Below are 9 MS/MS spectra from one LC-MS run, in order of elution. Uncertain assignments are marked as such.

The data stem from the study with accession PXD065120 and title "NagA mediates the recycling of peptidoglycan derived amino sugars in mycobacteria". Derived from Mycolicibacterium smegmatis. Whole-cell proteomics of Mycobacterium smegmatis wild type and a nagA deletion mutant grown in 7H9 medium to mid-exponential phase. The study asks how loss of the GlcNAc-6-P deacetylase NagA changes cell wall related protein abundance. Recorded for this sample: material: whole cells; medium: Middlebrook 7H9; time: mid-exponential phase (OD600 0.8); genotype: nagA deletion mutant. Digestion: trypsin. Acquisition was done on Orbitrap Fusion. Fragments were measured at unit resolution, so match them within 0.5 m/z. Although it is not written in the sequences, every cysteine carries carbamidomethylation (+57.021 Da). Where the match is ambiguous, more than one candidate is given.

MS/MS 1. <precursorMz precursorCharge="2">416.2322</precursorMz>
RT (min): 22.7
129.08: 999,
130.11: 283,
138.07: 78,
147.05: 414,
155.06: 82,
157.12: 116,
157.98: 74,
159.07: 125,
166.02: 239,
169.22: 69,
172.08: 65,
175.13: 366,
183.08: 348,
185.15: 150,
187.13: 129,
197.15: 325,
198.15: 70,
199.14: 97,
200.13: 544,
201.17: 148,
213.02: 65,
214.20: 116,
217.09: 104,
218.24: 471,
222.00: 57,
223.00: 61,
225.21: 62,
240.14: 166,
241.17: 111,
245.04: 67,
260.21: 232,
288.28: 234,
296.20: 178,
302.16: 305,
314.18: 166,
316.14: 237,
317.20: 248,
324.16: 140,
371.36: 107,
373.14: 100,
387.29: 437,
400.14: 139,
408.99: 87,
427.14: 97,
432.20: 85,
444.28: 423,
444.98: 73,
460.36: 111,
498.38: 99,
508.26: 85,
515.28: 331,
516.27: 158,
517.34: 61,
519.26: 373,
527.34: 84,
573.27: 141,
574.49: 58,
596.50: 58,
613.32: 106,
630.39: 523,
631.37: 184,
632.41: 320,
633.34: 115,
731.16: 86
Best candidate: AQISDVAK (99%)
Modified residues: none
Bond coverage: 6 of 7
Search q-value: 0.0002
Protein: MaoC-like dehydratase (MSMEI_2149, I7G7I0)
Fragment matches:
  147.05 y1
  218.24 y2
  317.20 y3
  432.20 y4
  519.26 y5
  260.21 y5++
  632.41 y6
  200.13 b2
  515.28 b5
  129.08 y1-H2O
  183.08 b2-NH3
  296.20 b3-NH3
  172.08 a2
  633.34 y6 13C

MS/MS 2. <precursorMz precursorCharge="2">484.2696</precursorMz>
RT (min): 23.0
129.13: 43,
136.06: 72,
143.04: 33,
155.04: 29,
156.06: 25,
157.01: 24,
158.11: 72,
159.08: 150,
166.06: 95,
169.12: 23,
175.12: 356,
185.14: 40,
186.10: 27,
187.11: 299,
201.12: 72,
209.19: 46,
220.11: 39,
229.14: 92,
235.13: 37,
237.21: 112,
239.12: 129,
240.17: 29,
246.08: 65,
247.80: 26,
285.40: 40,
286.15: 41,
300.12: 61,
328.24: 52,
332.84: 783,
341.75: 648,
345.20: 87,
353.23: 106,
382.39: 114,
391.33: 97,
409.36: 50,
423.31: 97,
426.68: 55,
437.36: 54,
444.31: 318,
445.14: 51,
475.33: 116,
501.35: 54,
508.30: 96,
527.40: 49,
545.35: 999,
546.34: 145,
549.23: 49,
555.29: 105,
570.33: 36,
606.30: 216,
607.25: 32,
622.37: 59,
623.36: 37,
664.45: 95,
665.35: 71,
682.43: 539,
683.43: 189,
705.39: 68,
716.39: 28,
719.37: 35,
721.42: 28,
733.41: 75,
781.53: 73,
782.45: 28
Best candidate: DAVHTVVAR (99%)
Modified residues: none
Bond coverage: 7 of 8
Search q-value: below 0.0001
Protein: Linear gramicidin synthetase subunit D (mps2, Q3L891)
Fragment matches:
  175.12 y1
  246.08 y2
  345.20 y3
  444.31 y4
  545.35 y5
  682.43 y6
  341.75 y6++
  781.53 y7
  391.33 y7++
  187.11 b2
  286.15 b3
  423.31 b4
  623.36 b6
  158.11 y1-NH3
  229.14 y2-NH3
  328.24 y3-NH3
  527.40 y5-H2O
  664.45 y6-H2O
  332.84 y6-H2O++
  382.39 y7-H2O++
  169.12 b2-H2O
  159.08 a2
  475.33 p-H2O++
  445.14 y4 13C
  546.34 y5 13C
  683.43 y6 13C
  782.45 y7 13C

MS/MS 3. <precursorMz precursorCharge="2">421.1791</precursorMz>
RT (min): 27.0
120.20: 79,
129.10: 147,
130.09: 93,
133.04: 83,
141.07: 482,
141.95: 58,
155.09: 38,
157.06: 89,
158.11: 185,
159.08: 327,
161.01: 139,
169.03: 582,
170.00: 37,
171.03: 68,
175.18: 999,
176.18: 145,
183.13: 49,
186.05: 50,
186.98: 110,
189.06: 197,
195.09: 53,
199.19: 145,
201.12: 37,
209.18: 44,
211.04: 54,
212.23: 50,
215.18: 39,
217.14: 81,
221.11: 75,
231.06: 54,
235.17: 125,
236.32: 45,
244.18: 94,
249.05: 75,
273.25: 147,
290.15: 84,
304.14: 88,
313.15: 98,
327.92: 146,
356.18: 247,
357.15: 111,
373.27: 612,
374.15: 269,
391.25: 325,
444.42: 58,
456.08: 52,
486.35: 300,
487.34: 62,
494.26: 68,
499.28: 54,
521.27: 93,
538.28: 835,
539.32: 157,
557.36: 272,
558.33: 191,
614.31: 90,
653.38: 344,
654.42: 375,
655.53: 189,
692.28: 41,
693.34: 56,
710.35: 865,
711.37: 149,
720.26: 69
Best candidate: MGDFTDR (99%)
Modified residues: none
Bond coverage: 6 of 6
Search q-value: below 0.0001
Protein: Glucose-6-phosphate isomerase (pgi, A0R3N9)
Fragment matches:
  175.18 y1
  290.15 y2
  391.25 y3
  538.28 y4
  653.38 y5
  710.35 y6
  189.06 b2
  304.14 b3
  157.06 y1-H2O
  158.11 y1-NH3
  373.27 y3-H2O
  521.27 y4-NH3
  692.28 y6-H2O
  693.34 y6-NH3
  171.03 b2-H2O
  120.20 imm(F)
  539.32 y4 13C
  711.37 y6 13C

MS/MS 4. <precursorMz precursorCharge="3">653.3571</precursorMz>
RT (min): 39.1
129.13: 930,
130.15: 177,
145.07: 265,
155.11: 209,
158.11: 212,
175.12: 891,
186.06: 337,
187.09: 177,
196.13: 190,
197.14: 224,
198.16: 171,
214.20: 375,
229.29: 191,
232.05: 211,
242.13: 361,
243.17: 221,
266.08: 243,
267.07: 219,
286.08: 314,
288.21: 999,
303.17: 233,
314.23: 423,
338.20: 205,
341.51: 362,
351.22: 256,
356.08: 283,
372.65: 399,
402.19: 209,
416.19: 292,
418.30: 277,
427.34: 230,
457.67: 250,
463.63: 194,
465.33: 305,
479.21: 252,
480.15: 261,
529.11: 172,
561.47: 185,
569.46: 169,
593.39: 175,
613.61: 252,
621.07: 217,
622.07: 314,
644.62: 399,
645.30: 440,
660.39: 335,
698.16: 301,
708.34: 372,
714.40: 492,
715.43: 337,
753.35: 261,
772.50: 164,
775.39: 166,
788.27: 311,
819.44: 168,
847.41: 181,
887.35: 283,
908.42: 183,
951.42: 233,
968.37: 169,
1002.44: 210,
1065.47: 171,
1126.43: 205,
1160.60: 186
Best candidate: HQGQVVAVLTHQTALAER (55%) or GREQSRPELGYRLLQR (20%) or something unlisted (25%)
Fragment matches (top candidate):
  175.12 y1
  660.39 y6
  788.27 y7
  847.41 y16++
  266.08 b2
  819.44 b8
  158.11 y1-NH3
  908.42 y8-NH3
  561.47 y10-H2O++

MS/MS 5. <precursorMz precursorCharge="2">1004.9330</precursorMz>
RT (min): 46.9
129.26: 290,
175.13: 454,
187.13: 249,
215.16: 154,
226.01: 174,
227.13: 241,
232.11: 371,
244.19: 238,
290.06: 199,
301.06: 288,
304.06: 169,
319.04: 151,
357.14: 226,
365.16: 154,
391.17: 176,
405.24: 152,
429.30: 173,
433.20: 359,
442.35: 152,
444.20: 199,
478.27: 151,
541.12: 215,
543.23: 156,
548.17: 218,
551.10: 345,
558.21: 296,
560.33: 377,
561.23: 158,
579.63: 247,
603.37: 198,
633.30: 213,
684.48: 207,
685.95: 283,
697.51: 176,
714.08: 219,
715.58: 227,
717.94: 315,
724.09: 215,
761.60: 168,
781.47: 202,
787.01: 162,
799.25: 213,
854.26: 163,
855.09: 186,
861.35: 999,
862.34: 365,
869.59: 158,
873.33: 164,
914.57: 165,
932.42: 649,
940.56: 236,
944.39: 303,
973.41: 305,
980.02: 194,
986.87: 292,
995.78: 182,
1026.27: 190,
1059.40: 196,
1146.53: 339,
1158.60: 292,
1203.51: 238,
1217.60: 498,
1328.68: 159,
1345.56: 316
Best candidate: CM(+15.99)GGEIQATLAPTDDEER (99%)
Modified residues: oxidation on M2
Bond coverage: 11 of 17
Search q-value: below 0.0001
Protein: Fructose-1,6-bisphosphatase (glpX, I7FJN7)
Fragment matches:
  175.13 y1
  304.06 y2
  433.20 y3
  548.17 y4
  861.35 y7
  932.42 y8
  1146.53 y10
  1217.60 y11
  1345.56 y12
  365.16 b3
  551.10 b5
  290.06 b2-H2O
  1059.40 b10-H2O
  1328.68 b13-H2O or y12-NH3
  862.34 y7 13C

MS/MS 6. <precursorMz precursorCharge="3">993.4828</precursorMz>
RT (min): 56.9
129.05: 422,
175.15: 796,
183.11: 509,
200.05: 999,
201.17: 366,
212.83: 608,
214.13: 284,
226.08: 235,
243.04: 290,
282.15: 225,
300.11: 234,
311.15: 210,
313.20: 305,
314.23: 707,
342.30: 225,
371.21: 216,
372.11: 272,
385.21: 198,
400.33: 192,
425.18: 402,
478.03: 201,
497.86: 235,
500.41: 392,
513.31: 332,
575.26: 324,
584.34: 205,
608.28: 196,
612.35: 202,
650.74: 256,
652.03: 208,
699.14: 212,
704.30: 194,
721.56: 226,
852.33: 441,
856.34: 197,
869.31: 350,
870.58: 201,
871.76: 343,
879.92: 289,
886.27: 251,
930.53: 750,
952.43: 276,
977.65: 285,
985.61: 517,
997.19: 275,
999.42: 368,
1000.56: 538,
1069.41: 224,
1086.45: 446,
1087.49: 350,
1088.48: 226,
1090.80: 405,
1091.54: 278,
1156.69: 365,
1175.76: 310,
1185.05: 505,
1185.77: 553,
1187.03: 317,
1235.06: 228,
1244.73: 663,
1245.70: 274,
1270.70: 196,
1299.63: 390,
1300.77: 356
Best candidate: AQLEAVGPNEDDKIEAPDSPQAQATLDR (90%)
Modified residues: none
Bond coverage: 10 of 27
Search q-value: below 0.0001
Fragment matches:
  175.15 y1
  575.26 y5
  999.42 y9
  500.41 y9++
  1086.45 y10
  870.58 y16++
  985.61 y18++
  200.05 b2
  313.20 b3
  513.31 b5
  612.35 b6
  385.21 y3-H2O
  1069.41 y10-NH3
  584.34 a6
  1087.49 y10 13C

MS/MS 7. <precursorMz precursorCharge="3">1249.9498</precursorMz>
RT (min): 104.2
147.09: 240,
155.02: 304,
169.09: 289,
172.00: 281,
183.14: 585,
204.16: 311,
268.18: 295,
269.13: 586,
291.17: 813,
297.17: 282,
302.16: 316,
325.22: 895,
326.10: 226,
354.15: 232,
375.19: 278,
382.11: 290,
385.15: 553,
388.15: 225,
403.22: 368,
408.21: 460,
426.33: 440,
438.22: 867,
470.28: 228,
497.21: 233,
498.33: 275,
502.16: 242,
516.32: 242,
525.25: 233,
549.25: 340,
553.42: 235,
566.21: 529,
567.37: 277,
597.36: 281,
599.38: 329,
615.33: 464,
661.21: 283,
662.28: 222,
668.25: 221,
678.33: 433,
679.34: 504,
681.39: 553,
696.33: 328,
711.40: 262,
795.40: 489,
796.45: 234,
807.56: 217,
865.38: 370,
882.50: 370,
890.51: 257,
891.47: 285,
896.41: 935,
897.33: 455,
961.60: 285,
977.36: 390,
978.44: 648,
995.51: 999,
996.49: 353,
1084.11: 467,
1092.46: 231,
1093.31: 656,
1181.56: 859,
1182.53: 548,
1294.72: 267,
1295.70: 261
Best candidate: GNPINTVGELPAVGSSAPGFTLTGTDLGEVTNDQFSGK (99%)
Modified residues: none
Bond coverage: 17 of 37
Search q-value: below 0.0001
Protein: Thiol peroxidase (tpx, A0QXZ5)
Fragment matches:
  147.09 y1
  204.16 y2
  291.17 y3
  438.22 y4
  566.21 y5
  681.39 y6
  795.40 y7
  896.41 y8
  1181.56 y11
  1294.72 y12
  891.47 y17++
  172.00 b2
  269.13 b3
  382.11 b4
  597.36 b6
  696.33 b7
  882.50 b9
  155.02 b2-NH3
  678.33 b7-H2O
  679.34 b7-NH3
  865.38 b9-NH3
  498.33 y9++ or b10++
  978.44 b10-NH3 or y9-NH3
  995.51 y9 or b10
  1092.46 y21++ or b11
  796.45 y7 13C
  897.33 y8 13C
  1182.53 y11 13C
  1295.70 y12 13C

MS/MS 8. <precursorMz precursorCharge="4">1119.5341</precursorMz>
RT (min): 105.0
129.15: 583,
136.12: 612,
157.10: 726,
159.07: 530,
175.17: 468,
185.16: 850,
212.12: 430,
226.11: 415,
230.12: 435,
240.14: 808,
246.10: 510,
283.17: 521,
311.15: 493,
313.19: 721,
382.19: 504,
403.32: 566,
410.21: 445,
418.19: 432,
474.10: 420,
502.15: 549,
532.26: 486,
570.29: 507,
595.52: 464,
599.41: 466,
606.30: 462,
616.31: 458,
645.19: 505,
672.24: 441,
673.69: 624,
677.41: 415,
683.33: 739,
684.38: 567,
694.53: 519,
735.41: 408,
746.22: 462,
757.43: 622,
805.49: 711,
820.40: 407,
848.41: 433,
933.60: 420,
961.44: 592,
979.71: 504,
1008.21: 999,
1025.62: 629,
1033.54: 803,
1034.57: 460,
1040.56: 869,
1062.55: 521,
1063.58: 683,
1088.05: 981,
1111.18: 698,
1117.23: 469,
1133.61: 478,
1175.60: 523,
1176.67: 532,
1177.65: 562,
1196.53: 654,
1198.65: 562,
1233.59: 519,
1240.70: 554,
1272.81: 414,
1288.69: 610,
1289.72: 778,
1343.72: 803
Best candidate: ALQWALIEHILGANPAAYM(+15.99)YAM(+15.99)GPGMSEIFYNNGTDEQKK (80%) or ALQWALIEHILGANPAAYM(+15.99)YAMGPGM(+15.99)SEIFYNNGTDEQKK (10%)
Protein: Broad-specificity linear acyl-CoA dehydrogenase FadE5 (fadE5, Q3L887)
Fragment matches (top candidate):
  403.32 y3
  532.26 y4
  805.49 y7
  1033.54 y9
  1196.53 y10
  1343.72 y11
  1117.23 y20++
  1198.65 y21++
  185.16 b2
  313.19 b3
  570.29 b5
  683.33 b6
  1062.55 b9
  1175.60 b10
  1288.69 b11
  645.19 b11++
  673.69 b12++
  1040.56 b19++
  129.15 y1-H2O
  157.10 a2
  136.12 imm(Y)
  159.07 imm(W)
  1034.57 y9 13C

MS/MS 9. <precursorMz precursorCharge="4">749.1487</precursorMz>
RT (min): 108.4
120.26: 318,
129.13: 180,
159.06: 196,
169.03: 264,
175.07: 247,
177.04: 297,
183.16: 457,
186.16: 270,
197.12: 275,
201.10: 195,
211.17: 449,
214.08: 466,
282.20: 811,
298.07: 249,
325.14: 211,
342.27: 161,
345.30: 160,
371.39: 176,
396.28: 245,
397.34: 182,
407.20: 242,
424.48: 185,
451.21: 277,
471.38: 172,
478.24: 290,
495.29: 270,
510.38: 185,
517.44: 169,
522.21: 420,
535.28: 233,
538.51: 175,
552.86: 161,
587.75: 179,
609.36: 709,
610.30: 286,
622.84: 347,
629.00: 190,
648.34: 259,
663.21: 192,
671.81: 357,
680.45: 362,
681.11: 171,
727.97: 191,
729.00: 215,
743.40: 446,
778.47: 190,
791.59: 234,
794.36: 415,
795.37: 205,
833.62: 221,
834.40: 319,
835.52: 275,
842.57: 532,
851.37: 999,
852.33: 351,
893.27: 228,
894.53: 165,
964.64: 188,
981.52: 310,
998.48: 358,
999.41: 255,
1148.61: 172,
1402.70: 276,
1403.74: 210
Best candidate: VNPLAPAELVIDHSVILDVFGNASAFER (99%)
Modified residues: none
Bond coverage: 12 of 27
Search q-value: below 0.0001
Protein: Aconitate hydratase A (acnA, A0QX20)
Fragment matches:
  175.07 y1
  451.21 y3
  522.21 y4
  609.36 y5
  680.45 y6
  794.36 y7
  851.37 y8
  998.48 y9
  214.08 b2
  495.29 b5
  729.00 b14++
  778.47 b15++
  197.12 b2-NH3
  407.20 b4-NH3
  478.24 b5-NH3
  1148.61 b22-H2O++
  186.16 a2
  396.28 a4
  120.26 imm(F)
  610.30 y5 13C
  795.37 y7 13C
  852.33 y8 13C
  999.41 y9 13C